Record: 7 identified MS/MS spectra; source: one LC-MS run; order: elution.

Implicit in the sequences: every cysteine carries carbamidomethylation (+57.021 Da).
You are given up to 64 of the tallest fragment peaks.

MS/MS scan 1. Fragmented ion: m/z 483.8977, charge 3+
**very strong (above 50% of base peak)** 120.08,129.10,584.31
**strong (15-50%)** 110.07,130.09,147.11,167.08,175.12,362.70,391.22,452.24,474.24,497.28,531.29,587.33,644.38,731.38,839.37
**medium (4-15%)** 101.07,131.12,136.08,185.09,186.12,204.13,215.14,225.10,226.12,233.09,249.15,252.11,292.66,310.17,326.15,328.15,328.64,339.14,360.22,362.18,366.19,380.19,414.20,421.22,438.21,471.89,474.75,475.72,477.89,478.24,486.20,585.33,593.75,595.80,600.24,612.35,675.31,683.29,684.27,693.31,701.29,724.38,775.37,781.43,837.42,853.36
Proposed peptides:
1) EMKDNTFSHNVK 0.90
Formula: C61H96N18O21S
Mass error: -0.4 ppm
Cleavages seen: 5 of 11
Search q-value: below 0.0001
Precursor neutral mass: 1448.671 Da
Residues the ladder does not order: E1-T6, N10-V11
Fragment ions: imm(H) 110.07; imm(F) 120.08; y1-H2O 129.10; y1-NH3 130.09; y1 147.11; a2 233.09; y4²⁺ 249.15; y5²⁺ 292.66; int. SHN 339.14; y3 360.22; y6²⁺ 366.19; int. SHNV 438.21; parent-H2O³⁺ 477.89; b4-H2O 486.20; y4 497.28; y5 584.31; b10-H2O²⁺ 593.75; b5-H2O 600.24; b6-H2O 701.29; y6 731.38

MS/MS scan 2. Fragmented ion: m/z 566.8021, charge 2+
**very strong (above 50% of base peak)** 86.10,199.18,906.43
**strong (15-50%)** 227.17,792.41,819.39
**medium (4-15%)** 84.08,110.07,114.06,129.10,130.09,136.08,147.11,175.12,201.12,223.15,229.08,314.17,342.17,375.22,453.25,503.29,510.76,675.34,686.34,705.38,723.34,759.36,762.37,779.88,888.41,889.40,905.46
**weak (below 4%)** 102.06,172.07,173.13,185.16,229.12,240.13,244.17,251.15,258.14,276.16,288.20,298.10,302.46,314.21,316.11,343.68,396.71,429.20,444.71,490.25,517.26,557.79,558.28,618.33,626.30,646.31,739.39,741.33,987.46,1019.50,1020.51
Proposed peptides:
1) LISGSGDNTLR 0.99
Formula: C46H81N15O18
Mass error: +1.1 ppm
Cleavages seen: 8 of 10
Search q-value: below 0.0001
Precursor neutral mass: 1131.590 Da
Residues the ladder does not order: G6-D7, N8-T9
Fragment ions: imm(L/I) 86.10; int. IS-CO 173.13; y1 175.12; a2 199.18; int. IS 201.12; b2 227.17; int. ISG-H2O 240.13; int. ISG 258.14; y2 288.20; b3 314.21; y9-H2O²⁺ 444.71; y4 503.29; parent-H2O²⁺ 557.79; parent-NH3²⁺ 558.28; y6 675.34; y7 762.37; y8 819.39; y9-H2O 888.41; y9-NH3 889.40; y9 906.43; y10 1019.50

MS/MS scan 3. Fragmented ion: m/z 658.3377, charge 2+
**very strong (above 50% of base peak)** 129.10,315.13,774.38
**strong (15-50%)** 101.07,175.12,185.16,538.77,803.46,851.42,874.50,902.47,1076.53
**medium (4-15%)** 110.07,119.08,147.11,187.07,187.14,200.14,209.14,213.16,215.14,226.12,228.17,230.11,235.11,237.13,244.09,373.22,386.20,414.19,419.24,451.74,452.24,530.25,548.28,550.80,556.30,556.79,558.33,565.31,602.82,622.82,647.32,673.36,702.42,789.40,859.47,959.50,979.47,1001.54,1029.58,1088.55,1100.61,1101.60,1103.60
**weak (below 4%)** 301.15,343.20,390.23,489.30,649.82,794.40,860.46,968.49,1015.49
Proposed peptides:
1) ADQVKPEELMR 0.99
Formula: C55H94N16O19S
Mass error: +0.5 ppm
Cleavages seen: 8 of 10
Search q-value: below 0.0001
Precursor neutral mass: 1314.661 Da
Residues the ladder does not order: P6-E7, L9-M10
Fragment ions: imm(Q) 101.07; y1 175.12; b2 187.07; b3 315.13; a4 386.20; b4 414.19; y3 419.24; y7²⁺ 451.74; y4 548.28; y9-H2O²⁺ 556.30; y9-NH3²⁺ 556.79; y9²⁺ 565.31; y10²⁺ 622.82; parent-NH3²⁺ 649.82; y6 774.38; y7 902.47; y8 1001.54

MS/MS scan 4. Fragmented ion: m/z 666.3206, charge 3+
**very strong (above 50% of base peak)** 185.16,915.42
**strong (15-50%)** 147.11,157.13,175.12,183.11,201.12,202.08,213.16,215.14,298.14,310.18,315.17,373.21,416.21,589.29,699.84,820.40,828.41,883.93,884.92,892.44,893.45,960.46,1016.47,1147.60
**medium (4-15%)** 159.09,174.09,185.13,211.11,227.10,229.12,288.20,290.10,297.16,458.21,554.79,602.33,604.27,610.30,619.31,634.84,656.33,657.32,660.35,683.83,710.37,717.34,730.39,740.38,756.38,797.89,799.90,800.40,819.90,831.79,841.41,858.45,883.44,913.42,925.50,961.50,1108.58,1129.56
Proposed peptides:
1) EVSSDLEESKYQNAELR 0.99
Formula: C83H133N23O34
Mass error: +0.7 ppm
Cleavages seen: 12 of 16
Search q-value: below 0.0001
Precursor neutral mass: 1995.940 Da
Residues the ladder does not order: E1-V2, S9-K10, N13-E15
Fragment ions: y1 175.12; a2 201.12; b2-H2O 211.11; b2 229.12; y2 288.20; int. SSD 290.10; b3-H2O 298.14; y9²⁺ 554.79; y5 602.33; y10-H2O²⁺ 610.30; y10²⁺ 619.31; y11²⁺ 683.83; y6 730.39; y12²⁺ 740.38; y13²⁺ 797.89; y14²⁺ 841.41; y15²⁺ 884.92; y7 893.45; y9 1108.58

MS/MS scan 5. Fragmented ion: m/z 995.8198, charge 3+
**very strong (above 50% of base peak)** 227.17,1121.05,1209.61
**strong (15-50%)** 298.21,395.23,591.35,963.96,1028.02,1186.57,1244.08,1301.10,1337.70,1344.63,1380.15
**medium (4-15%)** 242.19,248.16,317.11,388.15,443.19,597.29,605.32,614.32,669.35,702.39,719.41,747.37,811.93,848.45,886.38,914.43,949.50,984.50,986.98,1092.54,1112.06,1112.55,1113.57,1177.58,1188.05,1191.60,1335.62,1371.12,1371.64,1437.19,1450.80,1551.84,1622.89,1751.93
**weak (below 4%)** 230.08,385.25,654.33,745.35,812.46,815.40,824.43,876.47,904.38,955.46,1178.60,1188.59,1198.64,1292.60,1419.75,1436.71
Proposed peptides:
1) ILASNDMGESSEEATLKPYTEQPVFTK 0.99
Formula: C130H205N31O47S
Mass error: +1.7 ppm
Cleavages seen: 22 of 26
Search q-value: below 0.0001
Precursor neutral mass: 2984.438 Da
Residues the ladder does not order: S11-E12, P23-V24, T26-K27
Fragment ions: b2 227.17; int. ND 230.08; int. LK 242.19; y2 248.16; b3 298.21; int. SND 317.11; b4 385.25; int. ASND 388.15; y3 395.23; y5 591.35; b6-NH3 597.29; y10²⁺ 605.32; b6 614.32; y11²⁺ 669.35; y6-NH3 702.39; y6 719.41; b7 745.35; y14²⁺ 811.93; y7 848.45; y15²⁺ 876.47; y8 949.50; y17²⁺ 984.50; y18²⁺ 1028.02; y19²⁺ 1092.54; y20-H2O²⁺ 1112.06; y9 1112.55; y20²⁺ 1121.05; y21-H2O²⁺ 1177.58; y21²⁺ 1186.57; y10-H2O 1191.60; y10 1209.61; y22²⁺ 1244.08; y23-NH3²⁺ 1292.60; y23²⁺ 1301.10; y24-H2O²⁺ 1335.62; y11 1337.70; y24²⁺ 1344.63; y25-H2O²⁺ 1371.12; y25-NH3²⁺ 1371.64; y25²⁺ 1380.15; y12 1450.80; y13 1551.84; y14 1622.89; y15 1751.93

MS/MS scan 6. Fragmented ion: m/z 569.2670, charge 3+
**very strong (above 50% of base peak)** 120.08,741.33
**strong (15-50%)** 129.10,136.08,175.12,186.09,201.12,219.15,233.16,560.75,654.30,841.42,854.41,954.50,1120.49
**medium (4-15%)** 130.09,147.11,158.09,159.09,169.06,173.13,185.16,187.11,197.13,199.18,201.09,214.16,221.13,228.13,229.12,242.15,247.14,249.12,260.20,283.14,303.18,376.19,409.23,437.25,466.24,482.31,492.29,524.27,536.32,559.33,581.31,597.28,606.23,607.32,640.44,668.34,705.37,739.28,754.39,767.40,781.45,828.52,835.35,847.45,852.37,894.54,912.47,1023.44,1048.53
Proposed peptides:
1) VFMSCNLISGMYQR 0.99
Formula: C73H116N20O21S3
Mass error: +0.3 ppm
Cleavages seen: 9 of 13
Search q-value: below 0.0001
Precursor neutral mass: 1704.779 Da
Residues the ladder does not order: V1-F2, M3-N6
Fragment ions: imm(F) 120.08; imm(Y) 136.08; y1-NH3 158.09; int. IS-CO 173.13; y1 175.12; int. IS 201.12; a2 219.15; int. NL 228.13; b2 247.14; y2 303.18; y3 466.24; y4 597.28; y5 654.30; b6 739.28; y6 741.33; b7-NH3 835.35; b7 852.37; y7 854.41

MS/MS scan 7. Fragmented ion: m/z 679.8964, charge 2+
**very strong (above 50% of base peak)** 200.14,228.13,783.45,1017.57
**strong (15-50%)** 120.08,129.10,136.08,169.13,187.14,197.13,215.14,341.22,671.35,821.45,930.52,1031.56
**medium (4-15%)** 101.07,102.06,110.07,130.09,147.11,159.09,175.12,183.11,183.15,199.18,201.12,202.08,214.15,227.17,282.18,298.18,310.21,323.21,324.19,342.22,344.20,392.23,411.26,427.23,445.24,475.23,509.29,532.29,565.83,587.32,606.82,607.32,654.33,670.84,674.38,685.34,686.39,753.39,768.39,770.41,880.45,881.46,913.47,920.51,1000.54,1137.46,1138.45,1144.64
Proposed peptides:
1) ITLTFPVINNAR 0.98
Formula: C62H103N17O17
Mass error: +4.8 ppm
Cleavages seen: 7 of 11
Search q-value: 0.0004
Precursor neutral mass: 1357.778 Da
Residues the ladder does not order: I1-T2, I8-A11
Fragment ions: imm(F) 120.08; y1 175.12; a2 187.14; b2-H2O 197.13; b2 215.14; b3-H2O 310.21; int. FPV 344.20; y7²⁺ 392.23; b4-H2O 411.26; int. TFPV 445.24; y5 587.32; y6 686.39; y7 783.45; y8 930.52; y9 1031.56; y10 1144.64

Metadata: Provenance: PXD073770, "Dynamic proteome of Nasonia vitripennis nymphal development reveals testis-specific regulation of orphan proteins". The sample was obtained from Nasonia vitripennis. Proteomic profiling of heads, legs and testes of Nasonia vitripennis males across four successive pupal stages (white, red-eyed white, bicolor, black nymph), with a focus on testis differentiation. Each tissue and stage was sampled as three independent pools of 64 wasps. Protein cleavage by trypsin. Acquisition instrument: Q Exactive HF.